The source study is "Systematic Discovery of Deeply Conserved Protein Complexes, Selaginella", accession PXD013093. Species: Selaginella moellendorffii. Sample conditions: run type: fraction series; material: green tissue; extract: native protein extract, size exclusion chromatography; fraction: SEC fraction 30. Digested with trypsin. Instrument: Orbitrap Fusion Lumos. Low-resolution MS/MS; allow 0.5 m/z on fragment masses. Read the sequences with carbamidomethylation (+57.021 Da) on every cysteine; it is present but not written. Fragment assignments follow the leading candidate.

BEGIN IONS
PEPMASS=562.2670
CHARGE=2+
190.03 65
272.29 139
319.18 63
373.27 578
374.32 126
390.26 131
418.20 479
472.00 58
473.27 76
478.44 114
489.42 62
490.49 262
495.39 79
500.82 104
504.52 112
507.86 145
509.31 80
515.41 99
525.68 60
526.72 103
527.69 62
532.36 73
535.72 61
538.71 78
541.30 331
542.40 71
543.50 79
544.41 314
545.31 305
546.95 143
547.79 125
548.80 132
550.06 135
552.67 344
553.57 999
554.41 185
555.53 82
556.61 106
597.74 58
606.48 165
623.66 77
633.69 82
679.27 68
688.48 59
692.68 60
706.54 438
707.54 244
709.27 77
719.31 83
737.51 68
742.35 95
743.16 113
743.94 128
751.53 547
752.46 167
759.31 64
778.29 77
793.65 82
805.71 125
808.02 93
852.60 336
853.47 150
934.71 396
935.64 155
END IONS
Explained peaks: {"y2": 272.29, "y3": 373.27, "y5": 706.54, "y6": 805.71, "y7": 934.71, "b1": 190.03, "b2": 319.18, "b3": 418.20, "b5": 751.53, "b6": 852.60, "y5-H2O": 688.48, "a3": 390.26, "parent-H2O++": 553.57, "y3 isotope": 374.32, "y5 isotope": 707.54, "b5 isotope": 752.46, "b6 isotope": 853.47, "y7 isotope": 935.64}
Candidates: {"[+42.0106]-M[+15.9949]EVFWTPR": 0.98}
Formula: C52H74N12O14S | Calculated monoisotopic mass: 1122.5168 Da | Error: +2.3 ppm | Share of listed intensity explained: 49% | Protein: Protein-L-isoaspartate O-methyltransferase (SELMODRAFT_146890, D8RG72) | Precursor neutral mass: 1122.519 Da